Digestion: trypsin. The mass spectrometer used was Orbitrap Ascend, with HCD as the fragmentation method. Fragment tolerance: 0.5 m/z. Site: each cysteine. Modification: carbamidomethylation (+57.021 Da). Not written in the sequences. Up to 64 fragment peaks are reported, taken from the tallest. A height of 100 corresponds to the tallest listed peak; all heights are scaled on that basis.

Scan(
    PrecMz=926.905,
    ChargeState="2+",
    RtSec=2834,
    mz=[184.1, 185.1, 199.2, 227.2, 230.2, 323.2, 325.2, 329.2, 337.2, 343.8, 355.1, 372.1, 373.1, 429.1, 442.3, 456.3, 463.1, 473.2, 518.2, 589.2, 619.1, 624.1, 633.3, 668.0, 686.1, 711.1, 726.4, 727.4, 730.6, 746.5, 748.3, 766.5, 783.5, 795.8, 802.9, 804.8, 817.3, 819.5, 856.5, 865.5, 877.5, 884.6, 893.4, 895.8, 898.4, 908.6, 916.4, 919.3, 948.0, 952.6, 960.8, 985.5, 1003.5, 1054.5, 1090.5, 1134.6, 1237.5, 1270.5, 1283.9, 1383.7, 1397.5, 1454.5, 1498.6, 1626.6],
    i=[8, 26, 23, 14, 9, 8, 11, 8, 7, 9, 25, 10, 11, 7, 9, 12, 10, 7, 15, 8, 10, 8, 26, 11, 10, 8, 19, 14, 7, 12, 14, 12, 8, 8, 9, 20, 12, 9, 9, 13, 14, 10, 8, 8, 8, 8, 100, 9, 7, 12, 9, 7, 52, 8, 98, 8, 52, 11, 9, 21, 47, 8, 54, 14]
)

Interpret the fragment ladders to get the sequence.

With m/z 926.905 and charge 2+, the precursor has a neutral mass of 1851.795 Da.

y series, C-terminal residue first, counted from water plus a proton (19.018):
y 185.1: +166.1 = a gap, left open
y 518.2: +333.1 = a gap that may be F + W, or M(+15.99) + W (this step gives no order)
y 633.3: +115.1 = D
y 748.3: +115.0 = D
y 819.5: +71.2 = A
y 916.4: +96.9 = P
y 1003.5: +87.1 = S
y 1090.5: +87.0 = S
y 1237.5: +147.0 = F
y 1397.5: +160.0 = C(+57.02)
y 1498.6: +101.1 = T
y 1626.6: +128.0 = K/Q
Final y -> MH+: 226.2 = a gap that may be E + P, or L/I + L/I (this step gives no order)

b ladder as read from the N-terminus, with a proton (1.007) as the base:
b2 227.2: +226.2 = a gap that may be E + P, or L/I + L/I (this step gives no order)
b3 355.1: +127.9 = K/Q
b4 456.3: +101.2 = T

Reading, N- to C-terminus: [gap 226.2](K/Q)TCFSSPADD[gap 333.1][gap 166.1] (unresolved stretches are given as masses).

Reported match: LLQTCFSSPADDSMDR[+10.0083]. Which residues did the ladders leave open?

226.2 = LL (calculated 226.168)
333.1 = SMD (calculated 333.099)
166.1 = R[+10.0083] (calculated 166.109)
Calculated mass 1851.801 Da; observed 1851.795 Da.

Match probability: 0.99
Interpreted peaks: 185.1 [y1], 518.2 [y4], 633.3 [y5], 748.3 [y6], 819.5 [y7], 916.4 [y8], 1003.5 [y9], 1090.5 [y10], 1237.5 [y11], 1397.5 [y12], 1498.6 [y13], 1626.6 [y14], 227.2 [b2], 355.1 [b3], 456.3 [b4], 898.4 [y8-18], 985.5 [y9-18], 804.8 [y14-18^2], 337.2 [b3-18], 746.5 [b6-17], 199.2 [a2]